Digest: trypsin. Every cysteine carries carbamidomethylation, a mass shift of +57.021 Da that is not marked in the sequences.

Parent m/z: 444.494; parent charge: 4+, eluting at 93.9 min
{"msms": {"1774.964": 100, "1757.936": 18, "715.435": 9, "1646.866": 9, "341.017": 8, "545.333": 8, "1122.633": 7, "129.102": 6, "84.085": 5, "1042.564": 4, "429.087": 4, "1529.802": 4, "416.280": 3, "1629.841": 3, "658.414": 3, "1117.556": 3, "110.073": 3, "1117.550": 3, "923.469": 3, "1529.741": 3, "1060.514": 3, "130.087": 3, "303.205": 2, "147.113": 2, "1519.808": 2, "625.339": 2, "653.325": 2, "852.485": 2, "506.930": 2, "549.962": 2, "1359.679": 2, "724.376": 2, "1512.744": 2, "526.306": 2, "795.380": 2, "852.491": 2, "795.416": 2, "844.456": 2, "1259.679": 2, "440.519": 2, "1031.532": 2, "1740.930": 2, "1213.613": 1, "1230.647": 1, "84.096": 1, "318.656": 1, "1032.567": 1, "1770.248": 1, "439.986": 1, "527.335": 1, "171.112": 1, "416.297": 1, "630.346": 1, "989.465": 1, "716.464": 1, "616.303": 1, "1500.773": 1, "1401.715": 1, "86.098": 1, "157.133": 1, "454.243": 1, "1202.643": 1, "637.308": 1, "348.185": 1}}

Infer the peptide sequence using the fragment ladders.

For precursor m/z 444.494 and charge 4+: neutral mass 1773.947 Da.

y fragments, read from the C-terminus, starting with one water and one proton (19.018):
y1 147.113: +128.095 = K
y ion 303.205: +156.092 = perhaps R, or G + V (order unknown)
y ion 416.280: +113.075 = L/I
y ion 545.333: +129.053 = E
y ion 658.414: +113.081 = L/I
y ion 715.435: +57.021 = G
y ion 852.491: +137.056 = H
y ion 1122.633: +270.142 = perhaps N + R (order unknown)
y ion 1259.679: +137.046 = H
y ion 1646.866: +387.187 = an unassigned stretch
End of the y ladder to MH+: 128.09 = K

Starting from a proton (1.007), the b series reads from the N-terminus:
b ion 653.325: +652.318 = an unassigned stretch
b ion 724.376: +71.051 = A
b ion 795.416: +71.040 = A
b ion 923.469: +128.053 = Q
b ion 1060.514: +137.045 = H
b ion 1117.550: +57.036 = G
b ion 1230.647: +113.097 = L/I
b ion 1359.679: +129.032 = E
b ion 1529.802: +170.123 = perhaps A + V, or G + L/I (order unknown)
(MH+ - H2O) less the final b ion: 227.14 = perhaps A + R, or L/I + N, or Q + V (order unknown)

Joining the ladders at b 1529.802 and y 303.205: 57.05 = G
Joining the ladders at b 1529.802 and y 147.113: 99.05 = V

Putting the steps together: K<387.187>HAAQHGLELGVK. This is not a full sequence. Read L as L or I.

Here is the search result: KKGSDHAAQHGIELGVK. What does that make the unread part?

KGSD weighs 387.175, for the gap of 387.187.
The whole peptide comes to 1773.949 Da, against 1773.947 measured.

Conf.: 0.99
What each peak is:
- y1, 147.113
- y3, 303.205
- y4, 416.280
- y5, 545.333
- y6, 658.414
- y7, 715.435
- y8, 852.491
- y10++, 526.306
- y11, 1122.633
- y12, 1259.679
- y12++, 630.346
- y15+++, 506.930
- y16, 1646.866
- b2++, 129.102
- b6, 653.325
- b7, 724.376
- b8, 795.416
- b9, 923.469
- b10, 1060.514
- b11, 1117.550
- b12, 1230.647
- b13, 1359.679
- b15, 1529.802
- y1-NH3, 130.087
- y15-H2O, 1500.773
- y16-NH3, 1629.841
- b6-NH3++, 318.656
- b12-NH3, 1213.613
- b15-NH3, 1512.744
- a6, 625.339
- a12, 1202.643
- prec-H2O++++, 439.986
- prec, 1774.964
- imm L/I, 86.098
- imm H, 110.073